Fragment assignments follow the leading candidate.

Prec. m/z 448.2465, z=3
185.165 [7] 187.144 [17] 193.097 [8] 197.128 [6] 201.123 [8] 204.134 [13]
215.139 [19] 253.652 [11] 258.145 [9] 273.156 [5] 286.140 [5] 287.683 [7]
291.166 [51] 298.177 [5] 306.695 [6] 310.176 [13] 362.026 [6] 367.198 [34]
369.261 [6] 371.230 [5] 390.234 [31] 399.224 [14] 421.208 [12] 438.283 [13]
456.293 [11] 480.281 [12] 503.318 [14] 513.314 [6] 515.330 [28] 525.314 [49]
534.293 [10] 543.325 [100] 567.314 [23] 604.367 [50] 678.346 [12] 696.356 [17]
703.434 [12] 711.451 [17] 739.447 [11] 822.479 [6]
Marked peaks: y(2) 310.18, y(3) 367.20, y(4) 480.28, y(5) 567.31, y(6) 696.36, b(3) 421.21, b(4) 534.29, y(6)-H2O 678.35
Suggested sequence: YKEILESLGYK
Chance of being right: 99%
Modified residues: none
Chemical formula: C63H99N13O19
Mass error: -0.3 ppm
Intensity explained: 19%
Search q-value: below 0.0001
Species: Chlorobaculum tepidum
Observed mass: 1341.718 Da
Order not shown by the fragments: Y1-E3, Y10-K11
Likely co-fragmented peptide: RLVSSPVTLVSGK (3+), giving y(2) 204.13, y(3) 291.17, b(3) 369.26, y(4) 390.23, b(4) 456.29, y(5) 503.32, b(5) 543.33, y(6) 604.37, y(7) 703.43, b(7) 739.45

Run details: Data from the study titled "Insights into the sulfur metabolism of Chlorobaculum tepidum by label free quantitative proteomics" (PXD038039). The sample material stems from Chlorobaculum tepidum TLS. Digest: trypsin. Peptides were fragmented with HCD.